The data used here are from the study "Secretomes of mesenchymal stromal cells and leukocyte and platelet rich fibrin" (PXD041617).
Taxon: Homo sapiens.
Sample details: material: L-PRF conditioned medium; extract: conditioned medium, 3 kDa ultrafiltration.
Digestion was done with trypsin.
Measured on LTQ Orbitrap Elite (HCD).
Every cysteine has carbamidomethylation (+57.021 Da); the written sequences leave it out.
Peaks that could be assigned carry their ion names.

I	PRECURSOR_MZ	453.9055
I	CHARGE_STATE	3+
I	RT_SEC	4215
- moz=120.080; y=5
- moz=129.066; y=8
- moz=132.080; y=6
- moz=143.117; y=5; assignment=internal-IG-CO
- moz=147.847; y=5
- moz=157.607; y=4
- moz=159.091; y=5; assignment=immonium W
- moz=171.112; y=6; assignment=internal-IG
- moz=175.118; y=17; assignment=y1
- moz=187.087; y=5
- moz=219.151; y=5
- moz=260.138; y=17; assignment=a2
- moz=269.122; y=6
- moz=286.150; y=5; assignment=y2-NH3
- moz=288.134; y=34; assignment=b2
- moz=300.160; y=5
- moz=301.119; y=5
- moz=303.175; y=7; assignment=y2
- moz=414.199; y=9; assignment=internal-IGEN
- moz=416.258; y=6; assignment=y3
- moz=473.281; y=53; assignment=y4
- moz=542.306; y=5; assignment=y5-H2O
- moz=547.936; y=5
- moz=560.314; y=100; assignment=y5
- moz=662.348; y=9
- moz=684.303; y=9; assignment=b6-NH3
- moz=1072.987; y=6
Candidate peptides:
1. TWIGENVSGLQR [0.99]
PTMs: none
Calculated monoisotopic mass: 1358.6943 Da
Backbone bonds with an ion: 6 of 11
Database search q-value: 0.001
Protein's organism: Homo sapiens
Precursor neutral mass: 1358.695 Da